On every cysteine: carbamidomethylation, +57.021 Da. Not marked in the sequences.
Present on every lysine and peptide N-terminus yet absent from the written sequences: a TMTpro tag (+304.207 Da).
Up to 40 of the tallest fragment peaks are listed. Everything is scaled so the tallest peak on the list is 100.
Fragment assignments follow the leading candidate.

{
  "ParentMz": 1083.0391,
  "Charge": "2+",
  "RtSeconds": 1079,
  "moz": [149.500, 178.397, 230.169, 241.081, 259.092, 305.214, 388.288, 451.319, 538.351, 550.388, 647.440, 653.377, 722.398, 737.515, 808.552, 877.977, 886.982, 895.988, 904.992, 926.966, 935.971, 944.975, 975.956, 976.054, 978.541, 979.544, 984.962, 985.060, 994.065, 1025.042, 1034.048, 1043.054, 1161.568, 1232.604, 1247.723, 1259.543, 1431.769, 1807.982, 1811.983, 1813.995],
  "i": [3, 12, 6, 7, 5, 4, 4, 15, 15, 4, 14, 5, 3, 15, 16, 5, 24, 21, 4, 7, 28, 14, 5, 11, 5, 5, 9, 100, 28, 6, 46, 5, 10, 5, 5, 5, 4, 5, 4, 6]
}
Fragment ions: 305.214 cleaved tag, 451.319 y1, 538.351 y2, 653.377 y3, 722.398 y4-H3PO4, 737.515 b1, 808.552 b2, 1034.048 precursor-H3PO4^2, 1247.723 b7-H3PO4, 1259.543 y9-H3PO4
Candidates, best first:
- KAPSAS[Phospho]DS[Phospho]DSK (0.50)
- KAPS[Phospho]ASDS[Phospho]DSK (0.50)
Localization is not certain.
Source protein: Hepatoma-derived growth factor-related protein 2 (HDGFL2, Q7Z4V5); Location: 227-237; Protein's organism: Homo sapiens; Measured neutral mass: 2164.064 Da

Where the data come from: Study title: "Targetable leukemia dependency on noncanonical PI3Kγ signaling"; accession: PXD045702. The sample material stems from Homo sapiens. The proteins underwent trypsin digestion. MS2 spectra: HCD, acquired on Orbitrap Fusion Lumos.